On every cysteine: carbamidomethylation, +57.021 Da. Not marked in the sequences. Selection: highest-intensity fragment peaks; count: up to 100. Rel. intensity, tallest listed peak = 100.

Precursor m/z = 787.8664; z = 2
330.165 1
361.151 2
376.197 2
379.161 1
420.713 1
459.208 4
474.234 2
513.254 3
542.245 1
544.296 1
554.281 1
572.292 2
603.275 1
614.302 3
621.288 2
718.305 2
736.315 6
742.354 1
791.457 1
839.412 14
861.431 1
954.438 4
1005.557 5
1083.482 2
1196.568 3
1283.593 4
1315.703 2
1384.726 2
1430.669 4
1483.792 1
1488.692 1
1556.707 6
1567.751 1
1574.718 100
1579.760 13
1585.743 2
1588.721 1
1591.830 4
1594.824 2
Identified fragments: y3 +SNR 376.197; y4 +H 513.254; y5 +T 614.302; y6 +Q 742.354; y7 +P 839.412; y8 +D 954.438; y9 +E 1083.482; y9 2+ 542.245; y10 +L 1196.568; y11 +S 1283.593; y12 +F 1430.669; b4 379.161; b6 +LE 621.288; b7 +D 736.315; b4-H2O 361.151; b5-H2O 474.234; b6-H2O 603.275; b7-H2O 718.305; prec 1574.718; internal SLE 330.165
Match: SGFSLEDPQTHSNR
Confidence in the match: 0.99
Elemental formula: C65H99N21O25
Calculated mass: 1573.7121 Da
From protein: Heat shock protein HSP 90-beta (HSP90AB1, P08238)
Taxon: Homo sapiens
Observed mass: 1573.718 Da
Cleavage: one end was not made by the enzyme
Residues whose order the peaks leave open: S1-G2, S12-R14

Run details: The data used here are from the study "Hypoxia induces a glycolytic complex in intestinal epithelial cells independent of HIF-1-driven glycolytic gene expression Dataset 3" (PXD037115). The sample material stems from Homo sapiens. Sample details: strain: Caco-2; material: cells. Proteolytic enzyme: trypsin. Tandem mass spectra were obtained on Q Exactive. Charge deconvolution was applied to those fragments whose charge was readable.